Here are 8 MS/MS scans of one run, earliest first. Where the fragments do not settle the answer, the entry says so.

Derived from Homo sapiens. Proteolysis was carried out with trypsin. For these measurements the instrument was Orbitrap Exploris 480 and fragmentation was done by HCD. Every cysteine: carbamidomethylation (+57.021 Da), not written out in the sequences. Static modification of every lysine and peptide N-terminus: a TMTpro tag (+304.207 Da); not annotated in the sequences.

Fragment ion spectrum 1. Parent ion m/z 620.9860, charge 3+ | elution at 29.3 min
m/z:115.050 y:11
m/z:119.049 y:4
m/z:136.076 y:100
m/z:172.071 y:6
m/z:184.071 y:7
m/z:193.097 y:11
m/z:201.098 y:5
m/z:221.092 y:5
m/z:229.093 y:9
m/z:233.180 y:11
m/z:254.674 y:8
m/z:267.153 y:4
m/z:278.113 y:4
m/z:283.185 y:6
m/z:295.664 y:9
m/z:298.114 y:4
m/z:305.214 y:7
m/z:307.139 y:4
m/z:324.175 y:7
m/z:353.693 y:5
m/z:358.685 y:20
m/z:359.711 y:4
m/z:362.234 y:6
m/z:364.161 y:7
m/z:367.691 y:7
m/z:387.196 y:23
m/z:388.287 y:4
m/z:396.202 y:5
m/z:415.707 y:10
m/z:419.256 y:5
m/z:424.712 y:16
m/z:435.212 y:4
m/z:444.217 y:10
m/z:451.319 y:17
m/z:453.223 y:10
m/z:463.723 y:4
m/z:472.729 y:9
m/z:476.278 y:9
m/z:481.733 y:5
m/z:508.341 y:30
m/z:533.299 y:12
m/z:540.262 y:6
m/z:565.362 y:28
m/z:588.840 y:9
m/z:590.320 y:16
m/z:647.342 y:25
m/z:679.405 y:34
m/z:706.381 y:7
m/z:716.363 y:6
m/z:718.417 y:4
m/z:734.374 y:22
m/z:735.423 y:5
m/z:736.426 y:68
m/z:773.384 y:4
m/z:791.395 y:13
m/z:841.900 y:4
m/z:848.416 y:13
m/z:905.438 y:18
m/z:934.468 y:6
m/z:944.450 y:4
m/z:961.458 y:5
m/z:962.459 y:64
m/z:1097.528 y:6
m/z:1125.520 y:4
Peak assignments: no ion series assigned
First choice: no confident match
Measured neutral mass: 1859.936 Da

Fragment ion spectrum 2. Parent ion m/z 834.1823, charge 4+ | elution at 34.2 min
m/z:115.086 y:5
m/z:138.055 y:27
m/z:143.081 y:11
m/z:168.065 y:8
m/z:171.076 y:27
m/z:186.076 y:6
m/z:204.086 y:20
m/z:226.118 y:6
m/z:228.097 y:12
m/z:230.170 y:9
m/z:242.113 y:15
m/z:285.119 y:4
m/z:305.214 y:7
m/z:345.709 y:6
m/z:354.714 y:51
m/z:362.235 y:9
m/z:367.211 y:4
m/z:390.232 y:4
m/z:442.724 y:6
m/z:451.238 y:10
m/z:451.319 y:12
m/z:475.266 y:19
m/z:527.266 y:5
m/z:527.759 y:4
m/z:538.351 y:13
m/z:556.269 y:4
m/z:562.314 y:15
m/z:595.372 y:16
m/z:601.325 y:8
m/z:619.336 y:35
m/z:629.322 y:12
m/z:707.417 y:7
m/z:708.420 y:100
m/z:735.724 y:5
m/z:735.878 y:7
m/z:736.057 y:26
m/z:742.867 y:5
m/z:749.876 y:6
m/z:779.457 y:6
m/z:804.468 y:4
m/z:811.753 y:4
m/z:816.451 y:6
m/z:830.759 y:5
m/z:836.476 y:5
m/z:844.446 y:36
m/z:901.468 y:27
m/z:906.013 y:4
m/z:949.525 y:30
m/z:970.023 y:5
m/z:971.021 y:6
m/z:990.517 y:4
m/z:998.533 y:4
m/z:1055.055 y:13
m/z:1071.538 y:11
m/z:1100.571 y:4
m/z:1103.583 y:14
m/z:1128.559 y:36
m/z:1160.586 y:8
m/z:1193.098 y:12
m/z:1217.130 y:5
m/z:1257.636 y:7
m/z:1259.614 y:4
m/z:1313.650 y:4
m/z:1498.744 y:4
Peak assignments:
* 708.420 = y(4)
* 354.714 = y(4)++
* 844.446 = b(6)
* 1128.559 = b(10)
* 619.336 = b(4)
* 949.525 = y(7)
* 171.076 = int(GP[Oxidation])
* 901.468 = b(7)
* 736.057 = y(17)+++
* 475.266 = y(7)++
* 595.372 = y(3)
* 562.314 = b(3)
* 242.113 = int(SGP)
* 1103.583 = y(17)++
* 538.351 = y(2)
* 1055.055 = y(16)++
* 228.097 = int(GP[Oxidation]G)
* 1193.098 = b(20)++
* 451.319 = y(1)
* 1071.538 = b(9)
* 143.081 = int(GP[Oxidation]-CO)
* 362.235 = b(1)
* 601.325 = b(4)-H2O
* 305.214 = tag ion
* 971.021 = b(15)++
* 226.118 = int(PQ)
* 779.457 = y(5)
* 816.451 = a(6)
* 345.709 = y(4)-H2O++
* 836.476 = y(6)
* 970.023 = y(14)++
* 1217.130 = y(20)++
* 830.759 = y(21)+++
* 1313.650 = b(23)++
* 811.753 = y(20)+++
* 998.533 = y(15)++
* 1100.571 = a(10)
* 285.119 = int(GP[Oxidation]GG)
* 390.232 = y(5)++
* 990.517 = b(16)-H2O++
First choice: GP[Oxidation]SGPQGP[Oxidation]GGPP[Oxidation]GP[Oxidation]KGNSGEP[Oxidation]GAP[Oxidation]GSK
Match confidence: 70%
Other contenders: n/a
Measured neutral mass: 3332.700 Da

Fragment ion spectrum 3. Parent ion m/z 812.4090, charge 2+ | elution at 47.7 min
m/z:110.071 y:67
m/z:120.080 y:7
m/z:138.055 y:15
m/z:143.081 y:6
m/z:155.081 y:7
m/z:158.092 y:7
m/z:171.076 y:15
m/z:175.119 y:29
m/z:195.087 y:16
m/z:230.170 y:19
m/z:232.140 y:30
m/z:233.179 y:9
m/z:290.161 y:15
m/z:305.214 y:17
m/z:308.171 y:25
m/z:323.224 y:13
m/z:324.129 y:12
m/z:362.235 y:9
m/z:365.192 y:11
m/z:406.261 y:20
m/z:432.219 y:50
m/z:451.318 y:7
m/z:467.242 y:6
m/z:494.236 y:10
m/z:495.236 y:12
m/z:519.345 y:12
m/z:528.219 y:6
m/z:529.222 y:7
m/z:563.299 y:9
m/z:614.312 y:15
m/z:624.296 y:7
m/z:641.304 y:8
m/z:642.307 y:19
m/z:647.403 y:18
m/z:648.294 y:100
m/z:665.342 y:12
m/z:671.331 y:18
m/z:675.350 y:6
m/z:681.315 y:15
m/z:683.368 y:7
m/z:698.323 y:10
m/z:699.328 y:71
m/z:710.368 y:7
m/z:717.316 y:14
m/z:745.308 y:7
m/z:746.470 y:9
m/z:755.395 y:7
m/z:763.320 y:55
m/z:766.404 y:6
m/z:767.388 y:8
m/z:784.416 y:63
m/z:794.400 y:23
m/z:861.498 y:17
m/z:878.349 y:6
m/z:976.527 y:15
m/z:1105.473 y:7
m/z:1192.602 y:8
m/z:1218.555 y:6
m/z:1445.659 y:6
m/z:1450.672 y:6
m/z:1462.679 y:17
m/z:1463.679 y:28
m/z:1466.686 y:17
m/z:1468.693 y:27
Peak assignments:
* 648.294 = y(6)
* 763.320 = y(7)
* 432.219 = y(4)
* 232.140 = y(2)
* 175.119 = y(1)
* 406.261 = b(1)
* 647.403 = b(3)
* 305.214 = tag ion
* 861.498 = b(5)
* 976.527 = b(6)
* 519.345 = b(2)
* 746.470 = b(4)
* 1192.602 = b(8)
* 158.092 = y(1)-NH3
* 1105.473 = y(10)
* 745.308 = y(7)-H2O
* 878.349 = y(8)
* 1218.555 = y(11)
First choice: TIQVDN[Deamidated]TDAEGR
Match confidence: 99%
Other contenders: n/a
Mass error: -2.3 ppm
Explained intensity: 37%
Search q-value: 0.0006
Measured neutral mass: 1622.803 Da
Residues the ladder does not order: T7-D8, A9-E10

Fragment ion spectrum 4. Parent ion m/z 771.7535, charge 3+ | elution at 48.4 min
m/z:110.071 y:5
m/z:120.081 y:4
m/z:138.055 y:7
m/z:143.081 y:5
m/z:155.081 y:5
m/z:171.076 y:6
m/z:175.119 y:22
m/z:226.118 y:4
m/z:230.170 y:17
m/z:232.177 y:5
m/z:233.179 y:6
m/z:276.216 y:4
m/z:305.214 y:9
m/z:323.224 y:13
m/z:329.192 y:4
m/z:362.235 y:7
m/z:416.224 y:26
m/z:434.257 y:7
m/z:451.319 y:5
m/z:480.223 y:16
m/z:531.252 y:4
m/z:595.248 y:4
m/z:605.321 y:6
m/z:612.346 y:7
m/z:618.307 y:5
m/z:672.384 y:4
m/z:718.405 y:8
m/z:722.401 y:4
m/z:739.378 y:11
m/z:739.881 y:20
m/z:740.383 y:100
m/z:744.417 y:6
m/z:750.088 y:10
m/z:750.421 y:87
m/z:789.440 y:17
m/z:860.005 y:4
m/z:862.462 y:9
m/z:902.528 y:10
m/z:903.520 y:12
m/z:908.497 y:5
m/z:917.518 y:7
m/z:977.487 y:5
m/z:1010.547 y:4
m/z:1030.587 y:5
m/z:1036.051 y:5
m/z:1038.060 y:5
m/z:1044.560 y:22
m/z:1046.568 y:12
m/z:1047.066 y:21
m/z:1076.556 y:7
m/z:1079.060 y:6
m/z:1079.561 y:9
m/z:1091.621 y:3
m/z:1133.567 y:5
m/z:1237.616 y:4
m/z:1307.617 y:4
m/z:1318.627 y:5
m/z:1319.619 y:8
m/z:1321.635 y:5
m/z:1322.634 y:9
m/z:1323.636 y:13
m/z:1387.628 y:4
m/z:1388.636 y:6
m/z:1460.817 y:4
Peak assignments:
* 750.421 = p-CH4SO+++
* 416.224 = y(4)-CH4SO
* 175.119 = y(1)
* 789.440 = b(5)
* 480.223 = y(4)
* 902.528 = b(6)
* 305.214 = tag ion
* 718.405 = b(4)
* 917.518 = b(12)++
* 434.257 = b(1)
* 605.321 = b(3)
* 1030.587 = b(7)
* 595.248 = y(5)
* 1460.817 = y(11)-CH4SO
* 531.252 = y(5)-CH4SO
* 860.005 = b(11)++
First choice: EGNLAIQQAGKN[Deamidated]M[Oxidation]SAR
Match confidence: 75%
Other contenders: n/a
Measured neutral mass: 2312.239 Da

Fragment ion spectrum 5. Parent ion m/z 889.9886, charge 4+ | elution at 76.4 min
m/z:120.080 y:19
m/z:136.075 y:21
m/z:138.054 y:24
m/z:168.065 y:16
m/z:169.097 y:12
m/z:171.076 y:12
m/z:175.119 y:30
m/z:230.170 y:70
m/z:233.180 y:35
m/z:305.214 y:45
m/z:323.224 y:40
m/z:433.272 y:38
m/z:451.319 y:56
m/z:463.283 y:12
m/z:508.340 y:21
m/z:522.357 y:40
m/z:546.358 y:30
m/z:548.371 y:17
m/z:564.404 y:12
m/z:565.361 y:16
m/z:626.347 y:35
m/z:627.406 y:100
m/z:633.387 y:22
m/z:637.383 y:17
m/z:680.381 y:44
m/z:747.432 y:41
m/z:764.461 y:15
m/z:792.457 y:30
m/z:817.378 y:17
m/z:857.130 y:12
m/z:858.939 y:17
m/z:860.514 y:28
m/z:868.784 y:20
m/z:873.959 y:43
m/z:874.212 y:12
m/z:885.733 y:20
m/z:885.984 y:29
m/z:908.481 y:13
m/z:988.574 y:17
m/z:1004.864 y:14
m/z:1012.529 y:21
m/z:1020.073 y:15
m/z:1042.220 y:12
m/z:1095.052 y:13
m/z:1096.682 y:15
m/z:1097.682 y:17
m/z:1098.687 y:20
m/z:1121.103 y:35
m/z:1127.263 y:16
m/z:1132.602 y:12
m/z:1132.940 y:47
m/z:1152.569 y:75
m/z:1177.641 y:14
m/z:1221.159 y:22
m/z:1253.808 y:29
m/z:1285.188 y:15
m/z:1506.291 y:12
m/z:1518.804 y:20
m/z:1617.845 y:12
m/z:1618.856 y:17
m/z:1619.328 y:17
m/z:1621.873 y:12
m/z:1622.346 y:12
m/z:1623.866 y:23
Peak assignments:
* 627.406 = y(6)++
* 1152.569 = b(18)++
* 451.319 = y(1)
* 305.214 = tag ion
* 680.381 = y(13)+++
* 747.432 = b(4)
* 522.357 = y(2)
* 433.272 = b(1)
* 1121.103 = y(15)++
* 546.358 = b(2)
* 1253.808 = y(6)
* 885.984 = p-NH3++++ isotope
* 860.514 = b(5)
* 1221.159 = y(17)++
* 633.387 = b(3)
* 1012.529 = b(22)+++
* 885.733 = p-NH3++++
* 1518.804 = b(11)
* 988.574 = b(6)
* 637.383 = y(3)
* 1020.073 = y(13)++
* 1285.188 = y(18)++
* 1177.641 = y(16)++
* 1095.052 = b(17)++
* 1506.291 = y(22)++
* 1042.220 = y(23)+++
* 857.130 = y(18)+++
First choice: QISNLQQSISDAEQRGEN[Deamidated]ALKDAK
Match confidence: 98%
Other contenders: n/a
Mass error: -1.7 ppm
Explained intensity: 51%
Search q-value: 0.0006
Measured neutral mass: 3555.925 Da
Residues the ladder does not order: S10-D11, A12-E17, A19-K21

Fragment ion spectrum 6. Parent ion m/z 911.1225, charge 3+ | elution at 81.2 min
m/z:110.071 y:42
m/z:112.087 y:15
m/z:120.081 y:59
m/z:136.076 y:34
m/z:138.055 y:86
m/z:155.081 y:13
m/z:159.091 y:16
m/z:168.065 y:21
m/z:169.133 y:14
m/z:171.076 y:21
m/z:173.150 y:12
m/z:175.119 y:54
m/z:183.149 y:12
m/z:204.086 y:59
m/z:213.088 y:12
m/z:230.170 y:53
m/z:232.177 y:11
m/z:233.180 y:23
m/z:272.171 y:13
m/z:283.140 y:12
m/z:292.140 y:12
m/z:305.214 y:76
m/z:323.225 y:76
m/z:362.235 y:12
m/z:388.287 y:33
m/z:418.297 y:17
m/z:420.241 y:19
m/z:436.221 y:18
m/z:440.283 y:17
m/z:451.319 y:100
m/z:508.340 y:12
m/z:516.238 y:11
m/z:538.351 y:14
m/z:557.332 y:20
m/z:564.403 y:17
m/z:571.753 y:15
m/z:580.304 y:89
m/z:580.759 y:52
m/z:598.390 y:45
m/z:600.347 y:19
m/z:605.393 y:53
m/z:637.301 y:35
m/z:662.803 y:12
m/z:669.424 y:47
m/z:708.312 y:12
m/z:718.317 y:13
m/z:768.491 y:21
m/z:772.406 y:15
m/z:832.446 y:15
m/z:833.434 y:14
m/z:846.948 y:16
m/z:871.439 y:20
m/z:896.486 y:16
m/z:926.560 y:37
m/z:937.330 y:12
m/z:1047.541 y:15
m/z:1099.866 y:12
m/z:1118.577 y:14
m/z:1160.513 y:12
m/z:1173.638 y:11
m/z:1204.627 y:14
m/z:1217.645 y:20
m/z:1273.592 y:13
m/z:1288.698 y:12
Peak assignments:
* 451.319 = y(1)
* 580.304 = b(2)
* 305.214 = tag ion
* 120.081 = imm(F)
* 580.759 = b(7)++
* 669.424 = y(3)
* 598.390 = y(2)
* 110.071 = imm(H)
* 926.560 = y(6)
* 637.301 = b(8)++
* 768.491 = y(4)
* 871.439 = b(5)
* 436.221 = b(5)++
* 159.091 = imm(W)
* 571.753 = b(7)-H2O++
* 1273.592 = b(8)
* 362.235 = b(1)
* 1160.513 = b(7)
* 708.312 = b(9)-H2O++
* 292.140 = int(GPH)
* 516.238 = b(6)++
First choice: GW[Dioxidation]GPHCEICPFQGTVAFK
Match confidence: 90%
Other contenders: n/a
Mass error: -3.2 ppm
Explained intensity: 43%
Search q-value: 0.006
Measured neutral mass: 2730.346 Da
Residues the ladder does not order: G3-H5, C9-Q12, G13-T14

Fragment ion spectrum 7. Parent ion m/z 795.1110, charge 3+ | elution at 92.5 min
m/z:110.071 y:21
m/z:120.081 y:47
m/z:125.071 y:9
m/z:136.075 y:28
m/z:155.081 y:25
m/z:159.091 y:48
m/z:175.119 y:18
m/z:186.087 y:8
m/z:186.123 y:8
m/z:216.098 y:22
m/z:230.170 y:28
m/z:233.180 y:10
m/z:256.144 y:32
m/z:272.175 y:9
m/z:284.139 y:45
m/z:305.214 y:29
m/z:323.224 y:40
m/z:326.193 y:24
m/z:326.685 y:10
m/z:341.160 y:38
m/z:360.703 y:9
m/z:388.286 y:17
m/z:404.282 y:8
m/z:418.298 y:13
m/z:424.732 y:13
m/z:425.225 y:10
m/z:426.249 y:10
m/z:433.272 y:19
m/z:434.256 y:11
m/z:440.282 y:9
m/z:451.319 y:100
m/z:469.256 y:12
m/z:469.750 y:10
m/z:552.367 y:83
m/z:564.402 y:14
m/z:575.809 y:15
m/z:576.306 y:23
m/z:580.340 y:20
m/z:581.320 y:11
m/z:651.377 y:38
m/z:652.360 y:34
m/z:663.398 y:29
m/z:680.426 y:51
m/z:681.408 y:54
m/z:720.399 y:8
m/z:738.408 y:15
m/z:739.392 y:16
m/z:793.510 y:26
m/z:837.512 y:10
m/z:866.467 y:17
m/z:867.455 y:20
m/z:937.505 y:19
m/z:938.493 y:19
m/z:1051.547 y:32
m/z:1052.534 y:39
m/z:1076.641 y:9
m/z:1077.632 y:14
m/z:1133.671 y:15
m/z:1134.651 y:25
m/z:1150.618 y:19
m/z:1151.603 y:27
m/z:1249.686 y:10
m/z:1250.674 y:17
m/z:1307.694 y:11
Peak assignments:
* 451.319 = y(1)
* 552.367 = y(2)
* 680.426 = y(3)
* 159.091 = imm(W)
* 120.081 = imm(F)
* 284.139 = int(PW)
* 1052.534 = b(7)
* 651.377 = b(3)
* 341.160 = int(GPW)
* 256.144 = int(PW-CO)
* 663.398 = y(3)-NH3
* 305.214 = tag ion
* 1151.603 = b(8)
* 793.510 = y(4)
* 155.081 = int(GP)
* 216.098 = int(SQ)
* 580.340 = b(2)
* 937.505 = b(6)
* 433.272 = b(1)
* 1250.674 = b(9)
* 866.467 = b(5)
* 1133.671 = y(7)
* 738.408 = b(4)
* 1307.694 = b(10)
* 1076.641 = y(6)
* 720.399 = b(4)-H2O
First choice: QFASQAN[Deamidated]VVGPWIQTK
Match confidence: 85%
Other contenders: QFASQ[Deamidated]ANVVGPWIQTK (10%)
Same sequence; the site is what is uncertain.
Mass error: -3.4 ppm
Explained intensity: 56%
Measured neutral mass: 2382.311 Da
Residues the ladder does not order: P11-W12

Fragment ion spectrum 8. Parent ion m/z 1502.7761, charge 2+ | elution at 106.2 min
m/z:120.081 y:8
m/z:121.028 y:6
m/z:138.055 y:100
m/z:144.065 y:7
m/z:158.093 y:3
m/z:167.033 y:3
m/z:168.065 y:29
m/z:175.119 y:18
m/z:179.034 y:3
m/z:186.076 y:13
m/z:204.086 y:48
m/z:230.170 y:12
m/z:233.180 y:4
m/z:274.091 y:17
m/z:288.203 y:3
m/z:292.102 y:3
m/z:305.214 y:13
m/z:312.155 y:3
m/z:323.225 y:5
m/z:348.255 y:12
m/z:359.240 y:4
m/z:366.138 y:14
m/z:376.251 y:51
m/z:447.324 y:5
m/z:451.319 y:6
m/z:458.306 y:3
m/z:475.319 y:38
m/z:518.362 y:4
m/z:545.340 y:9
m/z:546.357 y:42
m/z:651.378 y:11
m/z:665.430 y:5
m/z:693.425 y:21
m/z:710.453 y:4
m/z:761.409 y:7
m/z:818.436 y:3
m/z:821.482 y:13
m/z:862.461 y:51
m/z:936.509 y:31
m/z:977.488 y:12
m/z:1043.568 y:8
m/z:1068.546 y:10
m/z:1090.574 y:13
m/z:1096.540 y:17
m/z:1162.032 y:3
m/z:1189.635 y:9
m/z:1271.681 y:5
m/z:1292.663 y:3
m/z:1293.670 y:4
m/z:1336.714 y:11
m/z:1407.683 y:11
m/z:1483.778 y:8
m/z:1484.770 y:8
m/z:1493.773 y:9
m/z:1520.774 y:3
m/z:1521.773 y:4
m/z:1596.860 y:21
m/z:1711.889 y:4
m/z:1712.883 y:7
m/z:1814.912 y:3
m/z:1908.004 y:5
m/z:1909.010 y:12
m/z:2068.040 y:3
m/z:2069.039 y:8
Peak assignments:
* 862.461 = y(8)
* 376.251 = b(1)
* 546.357 = b(3)
* 475.319 = b(2)
* 936.509 = b(6)
* 1596.860 = y(14)
* 693.425 = b(4)
* 175.119 = y(1)
* 1096.540 = b(7)
* 1090.574 = y(10)
* 821.482 = b(5)
* 305.214 = tag ion
* 348.255 = a(1)
* 1909.010 = y(17) isotope
* 977.488 = y(9)
* 1407.683 = b(10)
* 1336.714 = y(12)
* 1068.546 = a(7)
* 1189.635 = y(11)
* 1493.773 = p-NH3++
* 545.340 = y(5)
* 2069.039 = y(18) isotope
* 1484.770 = y(13) isotope
* 1483.778 = y(13)
* 120.081 = imm(F)
* 761.409 = y(7)
* 1712.883 = y(15) isotope
* 1908.004 = y(17)
* 447.324 = a(2)
* 665.430 = a(4)
* 359.240 = y(3)
* 1521.773 = b(11) isotope
* 1293.670 = b(9) isotope
* 1711.889 = y(15)
* 518.362 = a(3)
* 2068.040 = y(18)
* 1520.774 = b(11)
* 158.093 = y(1)-NH3
* 458.306 = y(4)
* 1292.663 = b(9)
* 312.155 = int(PVD)
* 1814.912 = b(13)
* 288.203 = y(2)
First choice: AVAFQDCPVDLFFVLDTSESVALR as its M+1 isotope
Match confidence: 99%
Other contenders: n/a
Explained intensity: 63%
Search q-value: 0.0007
Measured neutral mass: 3003.538 Da (M+1 peak)
Residues the ladder does not order: P8-V9, S18-E19